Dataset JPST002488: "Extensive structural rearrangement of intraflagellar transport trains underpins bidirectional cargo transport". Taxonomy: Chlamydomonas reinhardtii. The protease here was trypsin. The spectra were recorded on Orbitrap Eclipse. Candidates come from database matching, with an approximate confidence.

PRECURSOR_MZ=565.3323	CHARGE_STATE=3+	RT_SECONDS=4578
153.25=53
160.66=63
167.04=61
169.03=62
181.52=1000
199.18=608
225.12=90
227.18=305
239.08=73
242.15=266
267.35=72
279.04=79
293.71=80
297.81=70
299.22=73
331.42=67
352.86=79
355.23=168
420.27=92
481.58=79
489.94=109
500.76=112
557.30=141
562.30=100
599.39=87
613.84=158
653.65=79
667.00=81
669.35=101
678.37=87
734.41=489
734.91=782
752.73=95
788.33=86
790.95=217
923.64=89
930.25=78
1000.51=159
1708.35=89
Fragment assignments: {"562.30": "y5", "1000.51": "y9", "500.76": "y9 2+", "557.30": "y10 2+ +L", "613.84": "y11 2+ +I", "734.41": "y13 2+ +LQ", "489.94": "y13 3+", "790.95": "y14 2+ +L", "227.18": "b2 +IL", "669.35": "y12-NH3 2+", "199.18": "a2", "355.23": "internal LLQ", "734.91": "y13 2+ M+1"}
Interpretation: ILLQILGMHLSAAWK
Match probability: 90%
PTMs: none
Elemental formula: C80H132N20O18S
Calculated monoisotopic mass: 1692.9749 Da
Share of listed intensity explained: 52%
Measured neutral mass: 1692.975 Da
Order not fixed by the main ion series: L3-Q4, G7-L10, S11-K15